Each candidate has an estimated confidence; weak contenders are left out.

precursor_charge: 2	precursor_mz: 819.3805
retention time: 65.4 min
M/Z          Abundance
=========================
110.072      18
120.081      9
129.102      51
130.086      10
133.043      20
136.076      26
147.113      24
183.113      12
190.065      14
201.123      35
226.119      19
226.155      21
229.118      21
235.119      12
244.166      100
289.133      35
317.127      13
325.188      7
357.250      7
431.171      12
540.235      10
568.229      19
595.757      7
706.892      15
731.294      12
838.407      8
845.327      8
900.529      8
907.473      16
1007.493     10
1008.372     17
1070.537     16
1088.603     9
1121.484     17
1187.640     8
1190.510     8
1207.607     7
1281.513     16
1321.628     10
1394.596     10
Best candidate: [Carbamidomethyl]-C[Carbamidomethyl]VNHYGGYLC[Carbamidomethyl]LPK
Probability: 0.75
Fragment assignments:
110.072 → imm. H
129.102 → y1-H2O+
130.086 → y1-NH3+
133.043 → imm. C(cam)
136.076 → imm. Y
147.113 → y1+
190.065 → a1+
226.155 → y2-H2O+
244.166 → y2+
289.133 → a2+
317.127 → b2+
357.250 → y3+
431.171 → b3+
540.235 → a4+
568.229 → b4+
731.294 → b5+
907.473 → y8+
1070.537 → y9+
1121.484 → b9+
1281.513 → b10+
1321.628 → y11+
1394.596 → b11+

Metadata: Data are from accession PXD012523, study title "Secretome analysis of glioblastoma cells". The origin of the sample is Homo sapiens. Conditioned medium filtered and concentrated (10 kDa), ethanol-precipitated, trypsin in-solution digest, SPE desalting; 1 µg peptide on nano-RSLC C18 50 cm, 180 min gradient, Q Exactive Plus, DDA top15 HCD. Sample conditions: strain: LN308 glioblastoma cell line; material: conditioned medium (secretome); medium: serum-free DMEM; extract: ethanol-precipitated proteins, tryptic digest. The proteins underwent trypsin digestion. The peptide ions were fragmented by HCD.